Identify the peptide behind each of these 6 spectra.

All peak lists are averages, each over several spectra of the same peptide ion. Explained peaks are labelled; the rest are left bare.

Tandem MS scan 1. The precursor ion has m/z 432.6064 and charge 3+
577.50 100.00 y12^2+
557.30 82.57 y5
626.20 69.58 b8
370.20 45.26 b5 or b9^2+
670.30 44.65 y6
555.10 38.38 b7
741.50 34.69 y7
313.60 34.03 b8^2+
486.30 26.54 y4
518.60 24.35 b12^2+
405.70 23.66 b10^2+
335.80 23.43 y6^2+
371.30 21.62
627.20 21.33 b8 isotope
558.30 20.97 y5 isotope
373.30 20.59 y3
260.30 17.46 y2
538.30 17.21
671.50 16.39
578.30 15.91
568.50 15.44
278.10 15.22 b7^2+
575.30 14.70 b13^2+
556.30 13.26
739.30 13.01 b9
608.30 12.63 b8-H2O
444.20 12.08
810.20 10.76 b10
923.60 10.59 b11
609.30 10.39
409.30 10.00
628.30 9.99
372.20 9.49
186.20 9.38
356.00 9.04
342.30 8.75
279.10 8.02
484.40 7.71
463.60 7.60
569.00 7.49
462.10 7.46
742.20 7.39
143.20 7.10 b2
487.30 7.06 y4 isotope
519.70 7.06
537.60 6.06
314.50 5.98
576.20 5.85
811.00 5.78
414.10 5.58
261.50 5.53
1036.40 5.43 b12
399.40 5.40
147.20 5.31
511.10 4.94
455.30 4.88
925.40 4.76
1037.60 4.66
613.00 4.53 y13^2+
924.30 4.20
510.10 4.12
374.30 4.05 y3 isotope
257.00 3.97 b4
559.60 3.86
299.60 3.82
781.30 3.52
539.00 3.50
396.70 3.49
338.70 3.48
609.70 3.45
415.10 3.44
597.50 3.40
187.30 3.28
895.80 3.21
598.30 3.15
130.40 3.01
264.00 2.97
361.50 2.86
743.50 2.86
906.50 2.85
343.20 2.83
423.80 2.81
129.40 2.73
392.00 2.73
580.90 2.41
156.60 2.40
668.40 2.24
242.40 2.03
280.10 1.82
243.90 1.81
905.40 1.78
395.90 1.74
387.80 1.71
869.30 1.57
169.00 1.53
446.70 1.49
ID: AAGGIGQALALLLK
Chance of being right: 0.99
Other contenders: none in contention
Order taken from the database: I5-Q7

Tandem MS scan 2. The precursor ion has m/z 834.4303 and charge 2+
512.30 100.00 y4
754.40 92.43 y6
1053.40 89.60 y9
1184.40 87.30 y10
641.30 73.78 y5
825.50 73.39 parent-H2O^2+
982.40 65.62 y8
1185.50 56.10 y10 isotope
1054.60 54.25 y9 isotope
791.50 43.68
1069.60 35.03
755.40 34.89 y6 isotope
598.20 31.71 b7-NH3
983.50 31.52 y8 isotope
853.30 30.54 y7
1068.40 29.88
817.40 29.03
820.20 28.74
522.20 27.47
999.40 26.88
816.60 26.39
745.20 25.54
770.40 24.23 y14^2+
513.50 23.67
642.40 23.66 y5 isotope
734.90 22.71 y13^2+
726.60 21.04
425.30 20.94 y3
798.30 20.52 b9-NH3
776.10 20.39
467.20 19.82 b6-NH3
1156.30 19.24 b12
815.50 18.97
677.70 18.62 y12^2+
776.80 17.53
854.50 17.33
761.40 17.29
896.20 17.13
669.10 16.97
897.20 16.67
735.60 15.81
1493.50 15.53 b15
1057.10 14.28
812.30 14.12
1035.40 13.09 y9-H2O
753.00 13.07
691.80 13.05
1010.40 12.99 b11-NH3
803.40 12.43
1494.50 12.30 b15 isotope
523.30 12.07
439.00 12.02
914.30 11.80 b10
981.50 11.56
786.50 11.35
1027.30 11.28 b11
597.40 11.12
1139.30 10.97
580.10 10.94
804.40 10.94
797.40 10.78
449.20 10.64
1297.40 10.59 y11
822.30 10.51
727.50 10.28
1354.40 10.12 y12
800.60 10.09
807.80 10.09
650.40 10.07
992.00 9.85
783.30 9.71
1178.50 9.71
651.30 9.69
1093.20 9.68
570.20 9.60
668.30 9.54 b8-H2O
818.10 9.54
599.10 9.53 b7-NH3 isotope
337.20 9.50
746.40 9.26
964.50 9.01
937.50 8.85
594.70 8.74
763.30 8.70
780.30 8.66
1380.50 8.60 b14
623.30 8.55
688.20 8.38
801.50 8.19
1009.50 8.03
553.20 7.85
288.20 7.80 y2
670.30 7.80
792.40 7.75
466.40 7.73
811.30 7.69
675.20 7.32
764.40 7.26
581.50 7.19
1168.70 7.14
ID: GAANGLMAEVLESHIR
Chance of being right: 0.99
Other contenders: none in contention
Order taken from the database: G1-A2

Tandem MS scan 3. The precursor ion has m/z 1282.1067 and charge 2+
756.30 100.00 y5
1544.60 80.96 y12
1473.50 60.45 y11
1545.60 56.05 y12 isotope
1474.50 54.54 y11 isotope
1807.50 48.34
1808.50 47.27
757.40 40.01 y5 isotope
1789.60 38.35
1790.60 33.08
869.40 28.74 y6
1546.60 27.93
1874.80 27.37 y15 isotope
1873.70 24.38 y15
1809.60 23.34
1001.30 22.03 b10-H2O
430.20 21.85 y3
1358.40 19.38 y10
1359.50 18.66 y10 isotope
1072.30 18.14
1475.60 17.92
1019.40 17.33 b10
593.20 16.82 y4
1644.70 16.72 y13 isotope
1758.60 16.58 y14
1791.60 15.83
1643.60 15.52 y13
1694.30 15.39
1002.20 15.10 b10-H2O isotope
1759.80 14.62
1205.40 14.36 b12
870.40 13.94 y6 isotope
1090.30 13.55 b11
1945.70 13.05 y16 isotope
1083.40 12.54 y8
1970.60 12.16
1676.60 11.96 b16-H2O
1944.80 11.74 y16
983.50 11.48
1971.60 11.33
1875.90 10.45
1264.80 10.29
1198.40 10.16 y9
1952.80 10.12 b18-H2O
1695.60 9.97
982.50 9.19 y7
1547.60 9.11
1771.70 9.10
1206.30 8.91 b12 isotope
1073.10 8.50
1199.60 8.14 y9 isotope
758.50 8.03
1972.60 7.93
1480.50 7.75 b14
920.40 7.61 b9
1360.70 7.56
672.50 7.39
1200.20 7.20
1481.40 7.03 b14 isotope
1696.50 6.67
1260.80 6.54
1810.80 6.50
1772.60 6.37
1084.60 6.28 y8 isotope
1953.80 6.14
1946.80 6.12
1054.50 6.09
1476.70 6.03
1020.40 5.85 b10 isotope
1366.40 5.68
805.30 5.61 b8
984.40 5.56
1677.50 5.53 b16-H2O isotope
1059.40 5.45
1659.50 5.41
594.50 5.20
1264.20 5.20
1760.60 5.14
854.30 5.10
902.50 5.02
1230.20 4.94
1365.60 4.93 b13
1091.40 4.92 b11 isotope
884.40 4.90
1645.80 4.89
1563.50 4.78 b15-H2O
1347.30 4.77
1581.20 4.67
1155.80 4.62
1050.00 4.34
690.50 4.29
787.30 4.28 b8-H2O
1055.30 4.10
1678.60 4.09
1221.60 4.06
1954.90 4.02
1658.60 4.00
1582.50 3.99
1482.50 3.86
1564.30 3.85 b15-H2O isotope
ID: FSLVATADDVADC(cam)DTLIYYWPK
Chance of being right: 0.99
Other contenders: none in contention
Order taken from the database: F1-T6, W20-K22

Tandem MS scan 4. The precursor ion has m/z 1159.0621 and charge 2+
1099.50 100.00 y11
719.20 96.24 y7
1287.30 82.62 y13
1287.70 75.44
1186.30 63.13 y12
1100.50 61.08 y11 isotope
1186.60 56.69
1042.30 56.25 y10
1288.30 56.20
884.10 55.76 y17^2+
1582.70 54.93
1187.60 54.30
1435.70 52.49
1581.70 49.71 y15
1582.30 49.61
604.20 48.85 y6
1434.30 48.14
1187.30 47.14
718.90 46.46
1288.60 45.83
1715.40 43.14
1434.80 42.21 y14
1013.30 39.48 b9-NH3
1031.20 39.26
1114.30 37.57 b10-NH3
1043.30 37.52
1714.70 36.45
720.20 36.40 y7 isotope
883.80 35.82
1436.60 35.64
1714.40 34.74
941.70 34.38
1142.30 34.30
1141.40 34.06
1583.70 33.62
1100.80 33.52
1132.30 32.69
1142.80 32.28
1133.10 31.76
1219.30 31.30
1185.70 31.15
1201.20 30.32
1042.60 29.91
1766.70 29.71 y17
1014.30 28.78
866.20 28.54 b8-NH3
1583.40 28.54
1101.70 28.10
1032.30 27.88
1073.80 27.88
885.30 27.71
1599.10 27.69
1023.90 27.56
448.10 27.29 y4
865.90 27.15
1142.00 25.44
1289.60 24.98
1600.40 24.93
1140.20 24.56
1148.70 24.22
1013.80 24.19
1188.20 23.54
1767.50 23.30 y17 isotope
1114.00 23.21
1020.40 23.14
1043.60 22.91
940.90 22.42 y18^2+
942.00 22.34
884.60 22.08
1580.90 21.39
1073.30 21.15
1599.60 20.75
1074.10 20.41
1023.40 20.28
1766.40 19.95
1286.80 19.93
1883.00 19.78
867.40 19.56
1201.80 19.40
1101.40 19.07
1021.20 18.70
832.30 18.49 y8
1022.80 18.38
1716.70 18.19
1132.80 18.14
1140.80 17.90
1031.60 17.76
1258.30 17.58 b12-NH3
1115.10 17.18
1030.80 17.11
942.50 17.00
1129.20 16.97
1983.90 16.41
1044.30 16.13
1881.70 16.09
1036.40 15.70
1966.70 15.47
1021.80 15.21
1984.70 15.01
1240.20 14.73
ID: GDTYNGQFFTSGPLIDGVLGMK
Chance of being right: 0.99
Other contenders: none in contention
Order taken from the database: G1-Y4, G6-Q7, P13-L14, G17-V18, L19-K22

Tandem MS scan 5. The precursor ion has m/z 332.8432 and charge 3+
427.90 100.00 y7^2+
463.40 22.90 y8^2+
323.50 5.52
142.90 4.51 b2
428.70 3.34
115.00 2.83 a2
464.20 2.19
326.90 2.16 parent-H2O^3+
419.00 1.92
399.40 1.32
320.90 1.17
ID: AAGYDKPFK
Chance of being right: 0.90
Other contenders: none in contention
Order taken from the database: G3-K9

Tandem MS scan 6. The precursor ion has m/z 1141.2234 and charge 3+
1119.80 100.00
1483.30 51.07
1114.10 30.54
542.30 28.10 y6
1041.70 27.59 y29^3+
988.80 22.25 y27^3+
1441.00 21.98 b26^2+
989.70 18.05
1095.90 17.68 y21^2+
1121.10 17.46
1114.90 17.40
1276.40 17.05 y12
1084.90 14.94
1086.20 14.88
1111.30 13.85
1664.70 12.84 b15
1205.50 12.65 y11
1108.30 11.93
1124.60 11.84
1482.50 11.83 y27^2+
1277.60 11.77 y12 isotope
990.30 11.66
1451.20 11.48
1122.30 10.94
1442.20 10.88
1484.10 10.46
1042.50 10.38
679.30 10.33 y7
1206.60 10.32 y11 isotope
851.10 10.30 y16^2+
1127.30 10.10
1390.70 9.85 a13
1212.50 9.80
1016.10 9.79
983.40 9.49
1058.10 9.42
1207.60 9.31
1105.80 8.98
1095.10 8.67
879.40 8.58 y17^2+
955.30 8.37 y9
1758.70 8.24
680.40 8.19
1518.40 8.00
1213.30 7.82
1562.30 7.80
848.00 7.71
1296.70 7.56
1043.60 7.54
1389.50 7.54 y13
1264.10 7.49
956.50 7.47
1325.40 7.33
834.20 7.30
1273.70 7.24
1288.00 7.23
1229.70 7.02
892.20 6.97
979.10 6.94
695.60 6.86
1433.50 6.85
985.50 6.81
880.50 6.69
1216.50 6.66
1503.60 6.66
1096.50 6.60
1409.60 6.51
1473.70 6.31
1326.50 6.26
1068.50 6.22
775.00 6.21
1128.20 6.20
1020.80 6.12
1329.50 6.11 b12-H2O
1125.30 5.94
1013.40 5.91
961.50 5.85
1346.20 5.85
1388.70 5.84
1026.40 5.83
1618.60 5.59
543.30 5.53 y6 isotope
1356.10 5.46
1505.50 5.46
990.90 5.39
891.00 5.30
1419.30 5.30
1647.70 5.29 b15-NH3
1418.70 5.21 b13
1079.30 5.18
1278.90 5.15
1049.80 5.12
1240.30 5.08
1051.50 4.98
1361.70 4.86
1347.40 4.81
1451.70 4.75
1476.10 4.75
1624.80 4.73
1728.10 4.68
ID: AVEGTPFEC(cam)LKDAFVGPTLIAYSM(ox)EHPGAAAR
Chance of being right: 0.90
Other contenders: none in contention
Order taken from the database: A1-E3, G4-T5, P6-K11, D12-A13, F14-V15, P17-L19, Y22-S23, M24-E25, P27-R32

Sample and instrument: Species sampled: Escherichia coli. Fragmentation | CID. The fragment scans are low resolution (about ±0.5 m/z).